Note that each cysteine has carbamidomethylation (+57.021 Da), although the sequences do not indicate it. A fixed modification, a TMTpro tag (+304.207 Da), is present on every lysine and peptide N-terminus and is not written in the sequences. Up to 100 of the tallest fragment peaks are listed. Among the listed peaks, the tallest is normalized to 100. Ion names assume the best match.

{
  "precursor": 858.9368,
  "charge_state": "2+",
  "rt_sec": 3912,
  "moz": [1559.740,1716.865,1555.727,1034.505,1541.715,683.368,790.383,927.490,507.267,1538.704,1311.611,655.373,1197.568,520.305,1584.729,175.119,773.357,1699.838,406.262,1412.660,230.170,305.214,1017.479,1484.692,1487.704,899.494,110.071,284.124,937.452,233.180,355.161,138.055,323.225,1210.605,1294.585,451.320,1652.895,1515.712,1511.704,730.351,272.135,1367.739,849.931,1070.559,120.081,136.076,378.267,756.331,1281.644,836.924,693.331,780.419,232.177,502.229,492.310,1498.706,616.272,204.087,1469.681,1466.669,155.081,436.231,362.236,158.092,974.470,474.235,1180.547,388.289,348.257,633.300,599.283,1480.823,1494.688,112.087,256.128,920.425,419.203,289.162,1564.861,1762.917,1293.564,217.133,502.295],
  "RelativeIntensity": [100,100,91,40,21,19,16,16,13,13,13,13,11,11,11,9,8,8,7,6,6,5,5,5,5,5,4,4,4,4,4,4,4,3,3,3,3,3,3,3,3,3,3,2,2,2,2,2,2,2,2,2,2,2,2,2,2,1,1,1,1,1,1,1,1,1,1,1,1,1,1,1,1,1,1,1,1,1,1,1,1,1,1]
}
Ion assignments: 175.119 y1 +R | 289.162 y2 +N | 436.231 y3 +F | 507.267 y4 +A | 693.331 y6 +GE | 790.383 y7 +P | 937.452 y8 +F | 1034.505 y9 +P | 1197.568 y10 +Y | 599.283 y10 2+ | 1311.611 y11 +N | 406.262 b1 +T | 520.305 b2 +N | 683.368 b3 +Y | 780.419 b4 +P | 927.490 b5 +F | 1210.605 b8 +PGE | 1281.644 b9 +A | 158.092 y1-NH3 | 272.135 y2-NH3 | 419.203 y3-NH3 | 773.357 y7-NH3 | 920.425 y8-NH3 | 1017.479 y9-NH3 | 1180.547 y10-NH3 | 1294.585 y11-NH3 | 502.295 b2-H2O | 378.267 a1 | 492.310 a2 | 655.373 a3 | 899.494 a5 | 849.931 precursor-H2O 2+ | 1716.865 precursor | 284.124 int(PGE) | 355.161 int(PGEA) | 502.229 int(PGEAF) | 616.272 int(PGEAFN) | 112.087 Imm-R-NH3 | 120.081 Imm-F | 136.076 Imm-Y | 305.214 cleaved tag
Peptide: TNYPFPGEAFNR
How sure: high
Mods: only the fixed ones
Chemical formula: C73[13C]7H114N18[15N]2O22
Calculated monoisotopic mass: 1715.8592 Da
Mass error: -0.1 ppm
Intensity explained: 51%
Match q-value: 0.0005
Species: Rattus norvegicus
Precursor neutral mass: 1715.859 Da
Residues whose order the peaks leave open: G7-E8

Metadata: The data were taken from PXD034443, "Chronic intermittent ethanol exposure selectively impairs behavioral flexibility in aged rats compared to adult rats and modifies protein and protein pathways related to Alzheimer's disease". The biological material was derived from Rattus norvegicus. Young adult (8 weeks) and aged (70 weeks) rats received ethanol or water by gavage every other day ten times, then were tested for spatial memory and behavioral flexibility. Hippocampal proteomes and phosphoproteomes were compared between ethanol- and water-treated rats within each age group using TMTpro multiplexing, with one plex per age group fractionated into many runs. Sample conditions: material: hippocampus; time: aged (70 weeks old at start); tmt mix: ethanol gavage and water gavage rats; fraction: 4. Cleavage enzyme: trypsin. Which instrument? Q Exactive HF.